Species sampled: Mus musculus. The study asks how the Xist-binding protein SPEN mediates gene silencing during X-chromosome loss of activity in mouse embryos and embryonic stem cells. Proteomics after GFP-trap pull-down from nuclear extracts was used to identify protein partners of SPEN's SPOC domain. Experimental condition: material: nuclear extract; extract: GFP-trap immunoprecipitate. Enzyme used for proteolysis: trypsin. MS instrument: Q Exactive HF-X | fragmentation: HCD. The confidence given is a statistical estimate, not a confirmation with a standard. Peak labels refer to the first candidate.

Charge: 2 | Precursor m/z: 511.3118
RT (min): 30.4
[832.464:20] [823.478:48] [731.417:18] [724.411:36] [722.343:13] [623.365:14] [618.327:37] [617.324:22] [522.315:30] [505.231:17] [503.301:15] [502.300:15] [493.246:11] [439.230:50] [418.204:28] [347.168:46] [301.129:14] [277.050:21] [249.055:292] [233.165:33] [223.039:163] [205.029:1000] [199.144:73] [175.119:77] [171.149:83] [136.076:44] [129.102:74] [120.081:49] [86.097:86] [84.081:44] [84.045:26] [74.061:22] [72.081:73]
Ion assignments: 175.119 -> y(1) +R | 522.315 -> y(4) +PLH | 623.365 -> y(5) +T | 724.411 -> y(6) +T | 823.478 -> y(7) +V | 199.144 -> b(2) +VV | 171.149 -> a(2) | 72.081 -> V immonium | 74.061 -> T immonium | 86.097 -> L/I immonium
Assignment: VVVTTPLHR
Probability correct: 0.99
Modified residues: none
Chemical formula: C46H80N14O12
Bonds covered: 5 of 8
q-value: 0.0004
Protein's organism: Mus musculus
Measured neutral mass: 1020.609 Da